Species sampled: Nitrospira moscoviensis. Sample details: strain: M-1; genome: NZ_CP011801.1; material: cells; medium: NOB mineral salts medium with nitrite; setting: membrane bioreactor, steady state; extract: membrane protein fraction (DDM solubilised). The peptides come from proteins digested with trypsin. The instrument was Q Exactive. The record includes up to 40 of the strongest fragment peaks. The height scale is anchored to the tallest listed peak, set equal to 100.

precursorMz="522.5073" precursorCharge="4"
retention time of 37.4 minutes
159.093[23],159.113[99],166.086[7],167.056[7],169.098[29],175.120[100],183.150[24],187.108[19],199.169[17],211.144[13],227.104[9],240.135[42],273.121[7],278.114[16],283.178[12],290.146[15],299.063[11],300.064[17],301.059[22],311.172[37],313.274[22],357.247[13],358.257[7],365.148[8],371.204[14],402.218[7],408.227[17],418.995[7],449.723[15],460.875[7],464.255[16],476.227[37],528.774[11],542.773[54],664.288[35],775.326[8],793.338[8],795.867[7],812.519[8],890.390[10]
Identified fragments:
y1 +R	175.12
y2 +D	290.15
y3 +W	476.23
y5 +GM	664.29
y6 +E	793.34
y7 +P	890.39
b2 +SV	187.11
y2-NH3	273.12
y6-H2O	775.33
b2-H2O	169.10
b5-H2O	408.23
a2	159.11
PI-CO internal	183.15
PI internal	211.14
PE internal	227.10
PAA internal	240.14
PAAA internal	311.17
immonium W	159.09
Proposed sequence: SVPAAAPIPIELPEGMWDR with a potassium ion in place of a proton (+37.956 Da); the site is not settled (confidence 40%) / anything else (confidence 60%)
Neutral mass: 2086.000 Da